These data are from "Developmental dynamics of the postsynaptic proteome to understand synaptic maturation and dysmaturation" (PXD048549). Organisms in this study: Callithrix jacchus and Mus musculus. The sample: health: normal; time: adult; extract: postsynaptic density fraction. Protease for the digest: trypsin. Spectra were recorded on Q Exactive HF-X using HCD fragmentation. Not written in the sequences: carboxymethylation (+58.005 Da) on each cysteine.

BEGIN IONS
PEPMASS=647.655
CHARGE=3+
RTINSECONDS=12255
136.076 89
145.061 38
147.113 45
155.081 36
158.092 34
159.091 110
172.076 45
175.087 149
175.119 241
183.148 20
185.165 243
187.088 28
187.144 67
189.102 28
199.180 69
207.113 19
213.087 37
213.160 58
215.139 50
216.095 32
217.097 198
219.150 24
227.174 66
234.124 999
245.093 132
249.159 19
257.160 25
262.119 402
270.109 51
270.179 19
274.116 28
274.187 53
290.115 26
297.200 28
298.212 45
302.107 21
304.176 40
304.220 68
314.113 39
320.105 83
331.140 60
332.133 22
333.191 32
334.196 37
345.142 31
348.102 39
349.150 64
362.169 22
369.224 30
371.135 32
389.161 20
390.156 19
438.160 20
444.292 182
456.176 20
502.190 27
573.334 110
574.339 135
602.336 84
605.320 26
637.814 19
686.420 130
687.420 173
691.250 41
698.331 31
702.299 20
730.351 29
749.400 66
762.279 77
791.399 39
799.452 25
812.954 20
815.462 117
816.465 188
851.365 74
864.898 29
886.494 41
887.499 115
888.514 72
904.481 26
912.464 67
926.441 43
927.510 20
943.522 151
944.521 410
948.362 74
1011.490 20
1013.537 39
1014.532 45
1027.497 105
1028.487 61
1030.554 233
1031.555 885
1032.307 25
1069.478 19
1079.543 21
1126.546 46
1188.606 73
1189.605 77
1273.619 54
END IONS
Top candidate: LVGPDGEFVDYFGQNKR
P(correct): 90%
Modified residues: none | Chemical formula: C88H129N23O27 | Monoisotopic mass: 1939.9428 Da | Share of listed intensity explained: 14% | Taxon: Callithrix jacchus | Peptide ends: one end was not made by the enzyme | Residues the ladder does not order: L1-V2, P4-D5, G6-E7, G13-K16
Peak identities: 175.119 y1, 602.336 y5, 749.400 y6, 912.464 y7, 1027.497 y8, 1126.546 y9, 1273.619 y10, 730.351 y12++, 864.898 y15++, 213.160 b2, 270.179 b3, 158.092 y1-NH3, 1011.490 b10-H2O, 185.165 a2, 136.076 Y immonium